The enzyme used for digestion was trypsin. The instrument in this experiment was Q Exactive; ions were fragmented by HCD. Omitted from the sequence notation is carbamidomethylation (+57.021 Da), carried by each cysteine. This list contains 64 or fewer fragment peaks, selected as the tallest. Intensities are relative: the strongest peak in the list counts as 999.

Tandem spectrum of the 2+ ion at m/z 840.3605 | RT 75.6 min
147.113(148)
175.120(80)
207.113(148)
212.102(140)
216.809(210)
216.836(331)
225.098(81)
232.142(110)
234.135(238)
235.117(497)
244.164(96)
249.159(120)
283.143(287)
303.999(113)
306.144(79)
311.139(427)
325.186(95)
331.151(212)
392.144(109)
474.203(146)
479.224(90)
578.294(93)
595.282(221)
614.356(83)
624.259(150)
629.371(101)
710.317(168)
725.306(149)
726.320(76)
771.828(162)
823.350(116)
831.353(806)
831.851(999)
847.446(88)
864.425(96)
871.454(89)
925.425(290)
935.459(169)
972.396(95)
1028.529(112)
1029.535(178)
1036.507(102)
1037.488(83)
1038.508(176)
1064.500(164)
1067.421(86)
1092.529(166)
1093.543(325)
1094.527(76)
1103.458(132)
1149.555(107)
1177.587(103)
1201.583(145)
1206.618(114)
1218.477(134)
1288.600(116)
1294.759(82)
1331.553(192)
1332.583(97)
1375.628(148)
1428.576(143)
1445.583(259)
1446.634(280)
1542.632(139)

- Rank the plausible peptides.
  HPNLDMFDDFSEGR
Match probability: 0.99

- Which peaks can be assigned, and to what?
  831.85 precursor-NH3 2+; 831.35 precursor-H2O 2+; 235.12 b(2); 1445.58 y(12); 595.28 y(5); 331.15 b(3)-H2O; 1331.55 y(11); 710.32 y(6); 771.83 y(13) 2+; 474.20 internal-NLDM; 1428.58 y(12)-NH3; 1542.63 y(13); 1218.48 y(10); 1103.46 y(9); 232.14 y(2); 972.40 y(8); 325.19 internal-PNL; 1067.42 b(9)-H2O; 175.12 y(1)

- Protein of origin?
  Transcription factor GATA-4 (GATA4, F1N551), residues 202 to 215.

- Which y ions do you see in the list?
  y1, y2, y5, y6, y8, y9, y10, y11, y12 and y13.